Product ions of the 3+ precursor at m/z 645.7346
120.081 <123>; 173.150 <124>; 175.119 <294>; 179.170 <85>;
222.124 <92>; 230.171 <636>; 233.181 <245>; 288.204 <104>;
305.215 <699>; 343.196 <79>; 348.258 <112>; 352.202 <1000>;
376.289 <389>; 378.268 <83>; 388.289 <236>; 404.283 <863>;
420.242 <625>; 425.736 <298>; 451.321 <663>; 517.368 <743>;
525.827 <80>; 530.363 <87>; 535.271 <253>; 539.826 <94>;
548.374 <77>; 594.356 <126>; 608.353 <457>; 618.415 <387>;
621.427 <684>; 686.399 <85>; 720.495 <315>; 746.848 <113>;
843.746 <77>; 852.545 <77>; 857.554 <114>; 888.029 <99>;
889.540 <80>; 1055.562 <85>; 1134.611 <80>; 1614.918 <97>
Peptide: [+304.2071]-DK[+304.2071]PEHVGLK[+304.2071] (99%)
Precursor mass error: +2.5 ppm
Share of listed intensity explained: 35%
Cleavages seen: 7 of 8
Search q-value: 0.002
Measured neutral mass: 1934.182 Da
Matched peaks:
- cleaved tag, 305.215
- y3, 621.427
- y1, 451.321
- b1, 420.242
- b5²⁺, 608.353
- y4, 720.495
- y5, 857.554
- b4²⁺, 539.826
- b7²⁺, 686.399
- b2, 852.545

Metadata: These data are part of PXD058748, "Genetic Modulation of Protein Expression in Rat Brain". The biological source of the sample is Rattus norvegicus. Recorded for this sample: material: whole brain. Proteins were digested with trypsin. Acquisition: HCD on Orbitrap Fusion.